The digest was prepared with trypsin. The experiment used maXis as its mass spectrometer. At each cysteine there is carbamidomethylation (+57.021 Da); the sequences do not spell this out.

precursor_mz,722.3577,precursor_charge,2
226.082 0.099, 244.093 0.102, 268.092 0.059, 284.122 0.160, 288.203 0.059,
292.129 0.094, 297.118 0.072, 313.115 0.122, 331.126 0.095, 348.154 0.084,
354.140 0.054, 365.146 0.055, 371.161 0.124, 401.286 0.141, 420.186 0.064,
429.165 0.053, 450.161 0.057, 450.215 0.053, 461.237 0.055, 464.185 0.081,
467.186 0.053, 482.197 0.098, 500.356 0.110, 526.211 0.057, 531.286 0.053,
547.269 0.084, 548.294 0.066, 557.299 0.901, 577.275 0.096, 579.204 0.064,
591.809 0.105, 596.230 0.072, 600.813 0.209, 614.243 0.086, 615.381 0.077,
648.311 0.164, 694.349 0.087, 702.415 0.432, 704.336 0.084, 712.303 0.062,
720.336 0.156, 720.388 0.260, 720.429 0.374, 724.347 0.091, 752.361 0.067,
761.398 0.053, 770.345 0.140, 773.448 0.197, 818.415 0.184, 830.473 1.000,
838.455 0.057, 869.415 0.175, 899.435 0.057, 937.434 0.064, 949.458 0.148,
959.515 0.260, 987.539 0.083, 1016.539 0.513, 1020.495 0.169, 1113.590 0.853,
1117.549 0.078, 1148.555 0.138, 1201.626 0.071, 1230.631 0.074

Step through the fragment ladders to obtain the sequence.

A precursor at m/z 722.3577 with charge 2+ means a neutral mass of 1442.701 Da.

y ladder as read from the C-terminus, with water plus a proton (19.018) as the base:
y2 288.203: +269.185 = a gap (could be L/I + R, in either order)
y3 401.286: +113.083 = L/I
y4 500.356: +99.070 = V
y5 615.381: +115.025 = D
y6 702.415: +87.034 = S
y7 773.448: +71.033 = A
y8 830.473: +57.025 = G
y9 959.515: +129.042 = E
y10 1016.539: +57.024 = G
y11 1113.590: +97.051 = P
Last y -> MH+ (whole peptide): 330.12 = an unassigned stretch

b series, read from the N-terminus, beginning at a proton (1.007):
b2 244.093: +243.086 = a gap (could be D + Q, or E + N, or G + W, in either order)
b3 331.126: +87.033 = S
b? 614.243: +283.117 = a gap (could be P + W, in either order)

What the steps support is <243.086>SPGEGASDVL<269.185>; they leave the rest open. Each L may be isoleucine.

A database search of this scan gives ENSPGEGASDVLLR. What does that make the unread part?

- EN: calculated 243.086, observed 243.086
- LR: calculated 269.185, observed 269.185
Total: 1442.700 Da calculated, 1442.701 Da from the precursor.

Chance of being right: 0.99
Assigned peaks:
* 830.473 = y8+
* 557.299 = y11++
* 1113.590 = y11+
* 1016.539 = y10+
* 702.415 = y6+
* 959.515 = y9+
* 600.813 = y12++
* 773.448 = y7+
* 284.122 = PGE internal
* 401.286 = y3+
* 313.115 = b3-H2O+
* 500.356 = y4+
* 591.809 = y12-H2O++
* 244.093 = b2+
* 226.082 = b2-H2O+
* 331.126 = b3+
* 614.243 = b6+
* 615.381 = y5+
* 596.230 = b6-H2O+
* 548.294 = y11-H2O++
* 288.203 = y2+
* 467.186 = b5-H2O+